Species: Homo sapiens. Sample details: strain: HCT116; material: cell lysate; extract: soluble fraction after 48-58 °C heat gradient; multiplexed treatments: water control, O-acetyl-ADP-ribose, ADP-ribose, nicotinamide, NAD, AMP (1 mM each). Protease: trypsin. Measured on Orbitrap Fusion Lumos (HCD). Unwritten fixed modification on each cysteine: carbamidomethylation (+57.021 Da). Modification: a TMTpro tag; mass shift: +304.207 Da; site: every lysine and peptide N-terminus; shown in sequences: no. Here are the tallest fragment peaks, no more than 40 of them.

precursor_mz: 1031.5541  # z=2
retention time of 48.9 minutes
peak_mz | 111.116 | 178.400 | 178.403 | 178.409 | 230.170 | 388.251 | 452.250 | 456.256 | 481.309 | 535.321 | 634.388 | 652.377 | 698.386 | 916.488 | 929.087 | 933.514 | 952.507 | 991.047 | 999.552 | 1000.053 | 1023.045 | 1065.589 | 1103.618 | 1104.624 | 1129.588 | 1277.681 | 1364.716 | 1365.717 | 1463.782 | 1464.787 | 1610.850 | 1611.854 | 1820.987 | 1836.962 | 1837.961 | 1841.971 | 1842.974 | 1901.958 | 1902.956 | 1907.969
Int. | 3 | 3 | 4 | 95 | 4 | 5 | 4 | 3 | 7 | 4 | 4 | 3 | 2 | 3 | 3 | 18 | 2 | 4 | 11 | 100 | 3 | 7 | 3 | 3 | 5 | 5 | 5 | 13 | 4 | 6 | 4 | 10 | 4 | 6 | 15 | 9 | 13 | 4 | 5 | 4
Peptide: M[Oxidation]FVSSSGLPPSPVPSPR [almost certain]
Modified residues: oxidation on M1 | Calculated monoisotopic mass: 2061.0890 Da | Matched intensity: 24% | Backbone bonds with an ion: 8 of 16 | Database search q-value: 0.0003 | Source protein: PABIR family member 2 (PABIR2, Q7Z309) | Protein's organism: Homo sapiens | Precursor neutral mass: 2061.094 Da
Peak annotations: y_9 (933.51) | p-CH4SO++ (999.55) | b_8-CH4SO (1065.59) | y_15 M+1 (1464.79) | b_8 (1129.59) | y_14 (1364.72) | y_13 (1277.68) | y_16 (1610.85) | b_3-CH4SO (634.39) | b_2-CH4SO (535.32) | y_15 (1463.78) | b_1 (452.25) | y_4 (456.26) | y_9-NH3 (916.49) | y_6 (652.38) | y_11 M+1 (1104.62) | y_11 (1103.62) | p-NH3++ (1023.05) | b_3 (698.39) | b_7-CH4SO (952.51)